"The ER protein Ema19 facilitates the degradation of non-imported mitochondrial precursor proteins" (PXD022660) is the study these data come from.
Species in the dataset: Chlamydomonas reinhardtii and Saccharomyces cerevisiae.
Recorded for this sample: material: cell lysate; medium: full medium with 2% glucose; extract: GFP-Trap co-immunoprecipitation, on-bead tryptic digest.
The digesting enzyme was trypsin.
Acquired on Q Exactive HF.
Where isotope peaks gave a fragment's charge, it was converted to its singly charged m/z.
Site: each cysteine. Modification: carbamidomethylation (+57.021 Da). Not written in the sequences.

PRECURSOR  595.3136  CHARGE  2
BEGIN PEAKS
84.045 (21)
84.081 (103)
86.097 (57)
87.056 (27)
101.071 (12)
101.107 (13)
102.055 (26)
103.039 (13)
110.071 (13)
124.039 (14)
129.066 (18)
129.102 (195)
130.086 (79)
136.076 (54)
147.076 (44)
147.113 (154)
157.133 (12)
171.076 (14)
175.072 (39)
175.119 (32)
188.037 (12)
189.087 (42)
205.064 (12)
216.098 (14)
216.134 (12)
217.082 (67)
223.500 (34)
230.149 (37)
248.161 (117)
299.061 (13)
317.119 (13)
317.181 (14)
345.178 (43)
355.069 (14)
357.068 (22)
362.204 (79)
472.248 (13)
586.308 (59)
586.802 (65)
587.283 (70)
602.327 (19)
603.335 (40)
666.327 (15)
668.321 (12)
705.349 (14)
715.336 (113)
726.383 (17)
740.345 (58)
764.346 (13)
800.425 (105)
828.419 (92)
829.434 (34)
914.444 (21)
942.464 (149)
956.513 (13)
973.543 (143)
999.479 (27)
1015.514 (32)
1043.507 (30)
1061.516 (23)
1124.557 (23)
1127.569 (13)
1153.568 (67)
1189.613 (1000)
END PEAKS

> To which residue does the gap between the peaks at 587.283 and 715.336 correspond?
gap=128.053; residue=glutamine (Q); residue mass=128.059

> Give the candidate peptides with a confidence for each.
SEVRDQINTK
Confidence in the match: almost certain, 99%

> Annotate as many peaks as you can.
84.045: imm E-H2O | 84.081: imm K-NH3 | 86.097: imm L/I | 87.056: imm N | 101.071: imm Q | 101.107: imm K | 102.055: imm E | 129.102: y(1)-H2O | 130.086: y(1)-NH3 | 147.113: y(1) | 189.087: a(2) | 217.082: b(2) | 230.149: y(2)-H2O | 248.161: y(2) | 345.178: y(3)-NH3 | 362.204: y(3) | 472.248: b(4) | 586.308: precursor-H2O 2+ | 586.802: precursor-NH3 2+ | 587.283: b(5) | 715.336: b(6) | 800.425: a(7) | 828.419: b(7) | 942.464: b(8) | 956.513: y(8)-NH3 | 973.543: y(8) | 1015.514: a(9) | 1043.507: b(9) | 1189.613: precursor

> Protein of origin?
RuvB-like protein 2 (RVB2, Q12464, Saccharomyces cerevisiae), residues 267 to 276.

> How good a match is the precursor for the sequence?
Taking 595.3122 as the calculated m/z, the error equals +2.3 ppm.

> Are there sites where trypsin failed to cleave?
Missed cleavage count: 1; located after R4.

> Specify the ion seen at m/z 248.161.
At m/z 248.161 the ion is y(2), which denotes the last 2 residues (TK), charge 1+.